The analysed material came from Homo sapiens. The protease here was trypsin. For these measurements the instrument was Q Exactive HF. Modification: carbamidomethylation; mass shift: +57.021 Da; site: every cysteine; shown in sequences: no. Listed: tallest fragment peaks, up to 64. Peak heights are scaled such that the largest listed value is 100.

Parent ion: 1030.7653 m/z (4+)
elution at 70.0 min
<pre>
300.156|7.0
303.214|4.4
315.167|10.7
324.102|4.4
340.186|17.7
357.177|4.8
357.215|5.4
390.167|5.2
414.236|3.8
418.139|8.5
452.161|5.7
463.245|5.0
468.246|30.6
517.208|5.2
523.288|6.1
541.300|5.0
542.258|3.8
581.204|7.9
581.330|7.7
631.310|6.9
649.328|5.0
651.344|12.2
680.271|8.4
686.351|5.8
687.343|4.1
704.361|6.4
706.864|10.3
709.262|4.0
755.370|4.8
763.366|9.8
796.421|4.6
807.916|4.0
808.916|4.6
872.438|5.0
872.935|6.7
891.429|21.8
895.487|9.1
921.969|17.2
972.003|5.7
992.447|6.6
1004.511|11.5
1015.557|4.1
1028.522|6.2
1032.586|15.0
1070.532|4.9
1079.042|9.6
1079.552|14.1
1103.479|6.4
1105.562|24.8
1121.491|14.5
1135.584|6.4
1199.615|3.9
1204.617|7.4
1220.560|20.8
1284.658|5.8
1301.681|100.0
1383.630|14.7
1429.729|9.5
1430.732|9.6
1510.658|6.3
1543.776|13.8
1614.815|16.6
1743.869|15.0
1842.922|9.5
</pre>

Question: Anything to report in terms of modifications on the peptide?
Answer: Modifications to report: none.

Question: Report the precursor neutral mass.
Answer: 4119.032 Da, i.e. (m/z − 1.00728) × 4.

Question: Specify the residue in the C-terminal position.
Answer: R = arginine.

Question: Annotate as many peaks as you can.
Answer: 300.16: b3+, 303.21: y2+, 315.17: internal-TNV, 324.10: internal-YC, 340.19: internal-PEL, 357.18: internal-QEV, 390.17: internal-YPE, 414.24: internal-TNVV, 418.14: internal-CQE, 452.16: internal-QYC, 463.25: y3+, 468.25: internal-PELQ, 517.21: internal-CQEV, 523.29: b5-H2O+, 541.30: b5+, 581.20: internal-YCQE, 581.33: internal-PELQI, 631.31: y4-H2O+, 649.33: y4+, 651.34: y10++, 686.35: b6-H2O+, 687.34: b6-NH3+, 704.36: b6+, 706.86: y11-NH3++, 763.37: y5+, 807.92: y13++, 872.44: y14++, 872.94: y14++ 13C, 891.43: y6+, 921.97: y15++, 992.45: b8+, 1004.51: y7+, 1028.52: y17++, 1070.53: y18-NH3++, 1079.04: y18++, 1079.55: y18++ 13C, 1103.48: b9-H2O+, 1105.56: y8+, 1121.49: b9+, 1135.58: y19++, 1199.62: y20++, 1204.62: y9+, 1220.56: b10+, 1284.66: y10-NH3+, 1301.68: y10+, 1383.63: b11+, 1429.73: y11+, 1430.73: y11+ 13C, 1543.78: y12+, 1614.82: y13+, 1743.87: y14+, 1842.92: y15+

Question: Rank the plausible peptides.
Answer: EGILQYCQEVYPELQITNVVEANQPVTIQNWCKR
Match probability: 99%

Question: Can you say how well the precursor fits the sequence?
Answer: The m/z should be 1030.7621 in theory, so the error is +3.1 ppm.

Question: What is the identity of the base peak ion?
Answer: Assignment for m/z 1301.681: y10+, i.e. the last 10 residues (PVTIQNWCKR), charge 1+.